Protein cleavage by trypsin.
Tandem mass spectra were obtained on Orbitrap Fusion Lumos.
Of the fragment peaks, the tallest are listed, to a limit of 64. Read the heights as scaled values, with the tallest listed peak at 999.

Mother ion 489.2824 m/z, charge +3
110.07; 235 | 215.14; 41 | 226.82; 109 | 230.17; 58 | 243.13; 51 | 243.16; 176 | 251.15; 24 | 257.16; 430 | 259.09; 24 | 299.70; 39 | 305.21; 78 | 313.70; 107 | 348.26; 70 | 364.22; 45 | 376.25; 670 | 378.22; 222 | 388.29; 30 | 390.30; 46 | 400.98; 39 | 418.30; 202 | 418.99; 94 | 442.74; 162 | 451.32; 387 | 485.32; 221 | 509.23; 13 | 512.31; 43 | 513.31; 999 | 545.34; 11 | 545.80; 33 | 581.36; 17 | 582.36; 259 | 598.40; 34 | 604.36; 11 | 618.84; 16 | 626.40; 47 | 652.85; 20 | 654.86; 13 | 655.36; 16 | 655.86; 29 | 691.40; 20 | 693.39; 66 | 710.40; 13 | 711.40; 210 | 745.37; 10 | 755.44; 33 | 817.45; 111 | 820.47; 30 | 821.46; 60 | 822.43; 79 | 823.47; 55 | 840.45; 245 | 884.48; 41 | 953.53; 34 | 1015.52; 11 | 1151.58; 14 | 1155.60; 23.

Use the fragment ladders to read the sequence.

Taking the precursor at m/z 489.2824 with its charge of 3+, we get a neutral mass of 1464.825 Da.

y ladder, starting at 19.018 for water plus a proton, read from the C-terminus:
y1 451.32: +432.30 = K(+304.21)
y2 582.36: +131.04 = M
y3 711.40: +129.04 = E
y4 840.45: +129.05 = E
y5 953.53: +113.08 = L/I
Delta (MH+ - last y): 512.30 = a gap (could be A + H, after taking off the terminal +304.21, in either order)

From a start of one proton (1.007), the b ions read from the N-terminal end:
b1 376.25: +375.24 = A with the terminal +304.21
b2 513.31: +137.06 = H
b3 626.40: +113.09 = L/I
b4 755.44: +129.04 = E
b5 884.48: +129.04 = E
b6 1015.52: +131.04 = M
Interval from the last b ion to the full peptide (MH+ less H2O): 432.30 = K(+304.21)

It matches (+304.21)-AHIEEMK(+304.21), which is 1464.826 Da by calculation. The masses do not tell L from I, so that choice is not read from the ladders.

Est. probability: 99%
Assignments: 513.31 is b(2), 376.25 is b(1), 257.16 is b(2)^2, 451.32 is y(1), 582.36 is y(2), 840.45 is y(4), 110.07 is immonium H, 378.22 is b(4)^2, 485.32 is a(2), 711.40 is y(3), 442.74 is b(5)^2, 313.70 is b(3)^2, 822.43 is y(4)-18, 305.21 is tag ion, 348.26 is a(1), 693.39 is y(3)-18, 243.13 is IE internal, 626.40 is b(3), 884.48 is b(5), 215.14 is IE-28 internal, 953.53 is y(5), 598.40 is a(3), 755.44 is b(4), 545.80 is y(6)^2, 259.09 is EE internal, 251.15 is HI internal, 509.23 is HIEE internal, 1015.52 is b(6)